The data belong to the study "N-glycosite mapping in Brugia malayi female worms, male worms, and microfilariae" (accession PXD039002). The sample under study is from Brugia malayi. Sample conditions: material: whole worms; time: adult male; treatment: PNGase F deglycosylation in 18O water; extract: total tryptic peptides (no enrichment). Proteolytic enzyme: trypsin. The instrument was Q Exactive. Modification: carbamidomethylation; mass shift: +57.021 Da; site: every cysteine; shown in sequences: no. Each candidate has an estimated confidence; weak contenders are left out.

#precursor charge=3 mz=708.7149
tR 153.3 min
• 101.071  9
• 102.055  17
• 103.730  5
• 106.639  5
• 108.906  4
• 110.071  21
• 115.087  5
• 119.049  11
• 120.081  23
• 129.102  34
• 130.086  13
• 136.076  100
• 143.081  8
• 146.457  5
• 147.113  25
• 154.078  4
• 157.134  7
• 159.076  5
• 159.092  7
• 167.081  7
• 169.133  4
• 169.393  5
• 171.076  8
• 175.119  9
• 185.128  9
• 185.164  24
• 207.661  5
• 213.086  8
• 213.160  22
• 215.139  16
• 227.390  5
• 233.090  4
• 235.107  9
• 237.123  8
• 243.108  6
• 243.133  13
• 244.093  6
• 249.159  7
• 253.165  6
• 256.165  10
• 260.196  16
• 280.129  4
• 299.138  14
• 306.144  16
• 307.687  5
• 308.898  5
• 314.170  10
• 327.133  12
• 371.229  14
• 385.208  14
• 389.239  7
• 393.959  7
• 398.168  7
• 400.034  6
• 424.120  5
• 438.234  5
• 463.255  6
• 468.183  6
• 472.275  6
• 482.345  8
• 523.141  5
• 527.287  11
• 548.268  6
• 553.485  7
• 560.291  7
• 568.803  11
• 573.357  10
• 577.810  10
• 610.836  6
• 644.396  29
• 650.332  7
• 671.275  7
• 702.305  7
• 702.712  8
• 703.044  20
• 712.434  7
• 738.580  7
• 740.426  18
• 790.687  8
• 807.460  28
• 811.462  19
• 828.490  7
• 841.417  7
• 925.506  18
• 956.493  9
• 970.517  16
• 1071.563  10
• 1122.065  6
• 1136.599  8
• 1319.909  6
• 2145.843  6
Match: IVLREEANQTYYAALEIK - 0.99
Calculated mass: 2123.1263 Da; Precursor error: -1.6 ppm; Cleavages seen: 13 of 17; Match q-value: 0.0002; Species: Brugia malayi
Ion assignments:
147.11 y1
260.20 y2
389.24 y3
573.36 y5
644.40 y6
807.46 y7
970.52 y8
1071.56 y9
956.49 y16++
213.16 b2
482.35 b4
740.43 b6
811.46 b7
925.51 b8
463.26 b8++
527.29 b9++
577.81 b10++
129.10 y1-H2O
130.09 y1-NH3
371.23 y3-H2O
1136.60 b10-H2O
568.80 b10-H2O++
650.33 b11-H2O++
185.16 a2
712.43 a6
702.71 precursor-H2O+++
703.04 precursor-NH3+++
115.09 internal AA-CO
143.08 internal AA
157.13 internal AL-CO
185.13 internal AL
215.14 internal LE-CO
235.11 internal YA
243.11 internal NQ
243.13 internal LE
256.17 internal AAL
299.14 internal YY-CO
306.14 internal YAA
314.17 internal ALE
327.13 internal YY
385.21 internal AALE
398.17 internal YYA
101.07 imm Q
102.06 imm E
136.08 imm Y